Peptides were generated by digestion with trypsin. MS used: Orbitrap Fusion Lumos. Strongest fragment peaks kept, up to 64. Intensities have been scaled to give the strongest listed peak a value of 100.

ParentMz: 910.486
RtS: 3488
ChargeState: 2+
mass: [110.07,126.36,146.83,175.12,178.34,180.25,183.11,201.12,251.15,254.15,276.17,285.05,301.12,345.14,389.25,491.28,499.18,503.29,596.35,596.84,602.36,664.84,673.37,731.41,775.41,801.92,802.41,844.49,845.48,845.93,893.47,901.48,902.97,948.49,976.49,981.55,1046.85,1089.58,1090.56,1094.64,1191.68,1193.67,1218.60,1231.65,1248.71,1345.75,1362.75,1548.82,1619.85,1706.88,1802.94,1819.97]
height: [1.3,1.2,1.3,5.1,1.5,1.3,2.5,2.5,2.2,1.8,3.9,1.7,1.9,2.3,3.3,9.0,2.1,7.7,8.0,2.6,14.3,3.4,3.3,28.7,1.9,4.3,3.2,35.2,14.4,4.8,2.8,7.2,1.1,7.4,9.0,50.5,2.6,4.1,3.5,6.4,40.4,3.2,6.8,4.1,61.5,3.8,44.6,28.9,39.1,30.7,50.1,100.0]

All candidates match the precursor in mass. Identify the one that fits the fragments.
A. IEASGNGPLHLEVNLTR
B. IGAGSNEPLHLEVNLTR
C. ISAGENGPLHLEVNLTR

C, peptide ISAGENGPLHLEVNLTR.

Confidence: 99%
Fragment ions:
- 110.07: imm. H
- 175.12: y1
- 183.11: b2-H2O
- 201.12: b2
- 251.15: int(LH)
- 254.15: b3-H2O
- 276.17: y2
- 301.12: int(GEN)
- 345.14: int(SAGE)
- 389.25: y3
- 491.28: y8++
- 503.29: y4
- 596.35: y10++
- 602.36: y5
- 673.37: y12-NH3++
- 731.41: y6
- 801.92: y15-NH3++
- 844.49: y7
- 901.48: precursor-H2O++
- 948.49: a10
- 976.49: b10
- 981.55: y8
- 1089.58: b11
- 1094.64: y9
- 1191.68: y10
- 1218.60: b12
- 1248.71: y11
- 1362.75: y12
- 1548.82: y14
- 1619.85: y15
- 1706.88: y16
- 1819.97: precursor